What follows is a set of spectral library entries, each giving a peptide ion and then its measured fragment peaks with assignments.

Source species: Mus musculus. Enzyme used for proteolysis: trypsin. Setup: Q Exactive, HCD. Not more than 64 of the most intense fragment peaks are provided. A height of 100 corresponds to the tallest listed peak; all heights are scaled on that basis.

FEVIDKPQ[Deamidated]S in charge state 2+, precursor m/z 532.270
84.045 10.34 (imm. E-H2O)
84.082 30.76 (imm. K-NH3)
86.097 61.28 (imm. L/I)
96.899 10.63
101.072 5.18
102.056 14.79 (imm. E)
106.051 5.04 (y1)
110.072 21.31
120.081 100.00 (imm. F)
129.103 50.39
130.087 15.98
134.993 3.28
136.076 44.14
138.055 15.87
143.119 8.32
147.113 19.04
150.989 9.23
155.082 4.82
166.966 10.66
171.150 14.42
175.120 3.60
185.165 10.43 (internal-VI-CO)
186.092 4.26
187.144 37.62
189.087 17.96
201.124 3.37 (internal-EV-CO)
211.010 10.86
213.160 4.42 (internal-VI)
215.140 4.76
217.082 18.95 (y2-H2O)
219.081 4.60
226.119 10.49
227.103 8.34 (internal-PQ[Deamidated])
229.120 3.74 (internal-EV)
229.183 6.95
235.145 22.57
244.130 32.71 (internal-DK)
249.124 83.89 (a2)
258.147 3.34
263.140 4.21
277.119 86.08 (b2)
302.988 4.64
332.146 30.40 (y3)
357.213 3.27 (internal-IDK)
376.189 10.25 (b3)
424.243 3.64
456.283 3.36 (internal-VIDK)
460.241 10.58 (y4)
522.795 4.87
575.269 22.34 (y5)
580.303 3.17
642.211 3.10
657.345 8.69
688.354 25.73 (y6)
689.348 17.86
703.271 9.51
757.462 5.02
774.311 4.99
787.426 30.42 (y7)
805.270 3.81
822.915 3.57
831.414 4.14
844.341 3.38
845.342 10.52
Probability: 98%

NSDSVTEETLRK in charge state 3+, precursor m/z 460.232
102.056 13.30 (imm. E)
104.054 7.15
110.072 16.35
115.051 7.56
120.081 4.88
129.066 7.16
129.103 70.86 (y1-H2O)
130.087 17.60 (y1-NH3)
147.113 63.80 (y1)
157.061 15.41
159.113 12.78
173.093 6.46
173.129 6.31
174.088 11.30 (a2)
175.119 6.28
185.056 6.75 (b2-NH3)
187.108 6.57
199.055 6.05
201.087 27.06
202.083 10.38 (b2)
203.067 6.05
203.103 5.60
226.119 8.88
231.098 5.07
242.186 9.23
244.166 5.05
246.091 5.70
253.047 6.84
253.093 15.78
258.146 5.68
260.198 100.00
274.187 13.36
276.156 5.60
284.124 5.71
290.099 5.68 (internal-SDS)
300.085 5.95 (b3-NH3)
306.119 9.59
314.172 5.89
324.131 8.51
371.159 5.22
398.241 15.54
410.738 9.55
416.293 9.95 (y3)
431.736 6.42
438.743 46.22 (y7++)
441.243 9.87
448.884 5.35
451.717 6.29
454.562 5.40 (parent-NH3+++)
488.278 17.73 (y8++)
517.343 14.04 (y4)
522.789 6.78 (y9-H2O++)
531.261 6.38
531.796 26.02 (y9++)
580.304 5.22 (y10-H2O++)
589.310 16.27 (y10++)
632.828 12.53 (y11++)
637.815 7.42
646.388 23.26 (y5)
649.315 4.94
657.298 6.76
658.301 10.86
775.433 17.57 (y6)
876.480 38.68 (y7)
Probability: 99%

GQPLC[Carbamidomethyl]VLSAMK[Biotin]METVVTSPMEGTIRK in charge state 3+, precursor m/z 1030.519
228.559 5.41
228.581 5.04
247.075 11.84
283.141 11.90 (b3)
310.159 20.47
318.112 16.73 (internal-MEG)
371.176 32.24 (internal-PLC[Carbamidomethyl])
466.255 11.99 (y8++)
470.244 27.08 (internal-PLC[Carbamidomethyl]V)
556.255 10.12 (b5)
560.297 8.32 (y10++)
574.368 10.59 (y5)
583.332 21.24 (internal-PLC[Carbamidomethyl]VL)
609.828 9.72 (y11++)
613.811 16.54
655.324 19.34 (b6)
670.364 8.80 (internal-PLC[Carbamidomethyl]VLS)
723.383 9.03
768.405 13.57 (b7)
785.373 20.01
834.902 12.00
840.427 11.81
872.434 9.01
889.463 5.11
899.453 7.80
916.910 5.55
931.507 53.81 (y8)
959.462 16.03
962.829 9.33
963.487 10.52
968.830 100.00 (y24+++)
1017.020 10.95 (y16++)
1017.506 12.53
1018.530 29.65 (y9)
1082.559 16.94
1083.044 21.93
1100.546 5.04
1101.557 5.14 (y10-H2O)
1118.050 20.13 (y18++)
1119.583 64.96 (y10)
1143.794 5.27
1161.573 65.79 (y19++)
1180.634 10.30
1181.652 11.01
1218.118 75.29 (y20++)
1219.101 33.30
1219.650 40.15
1220.613 11.48
1226.618 13.68
1267.654 41.15 (y21++)
1293.635 11.01
1317.698 16.10 (y12)
1329.157 9.54
1338.656 9.21 (y22-H2O++)
1339.682 6.21
1347.673 62.97 (y22++)
1404.194 10.16 (y23++)
1418.774 20.20 (y13)
1452.732 98.97 (y24++)
1458.670 5.16
1486.697 5.04
1547.803 12.28 (y14)
1548.838 7.10
1678.865 15.56 (y15)
Probability: 90%

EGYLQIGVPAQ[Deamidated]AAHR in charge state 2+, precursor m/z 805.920
120.082 2.29
127.625 2.35
129.103 11.25
130.087 3.21
134.994 2.11
136.076 22.25 (imm. Y)
147.113 8.96
151.326 1.84
169.097 2.50 (internal-PA)
175.120 8.72 (y1)
187.071 3.25 (b2)
187.144 2.61
201.124 2.28
210.026 2.10
215.140 3.68
226.119 2.87
229.014 10.99
242.151 10.82 (internal-LQ)
251.795 1.93
265.119 2.12
275.101 2.45
293.117 2.28
304.131 4.73
312.179 3.62 (y2)
324.131 3.41
332.123 3.27 (b3-H2O)
334.176 2.34 (internal-GYL)
350.137 26.59 (b3)
353.217 2.46
383.217 3.50 (y3)
417.216 4.17 (y8-NH3++)
423.198 2.36
433.175 3.04
435.225 4.28 (a4)
445.211 12.24 (b4-H2O)
454.252 4.33 (y4)
462.236 3.63 (internal-GYLQ)
463.218 4.71 (b4)
478.196 2.86
522.270 4.47
573.268 5.27 (b5-H2O)
574.255 4.68 (b5-NH3)
591.279 15.00 (b5)
621.340 4.07
676.375 3.67
678.388 2.15
687.366 2.50
706.390 9.45
733.363 2.85
734.421 2.29
743.374 2.75 (b7-H2O)
751.250 3.28
751.386 98.10 (y7)
761.384 2.49 (b7)
762.370 2.48
777.468 3.53
796.920 3.40 (parent-H2O++)
850.454 11.05 (y8)
860.453 2.63 (b8)
905.242 2.94
907.477 100.00 (y9)
1020.563 50.39 (y10)
1131.591 5.04 (y11-NH3)
1148.630 19.32 (y11)
Probability: 95%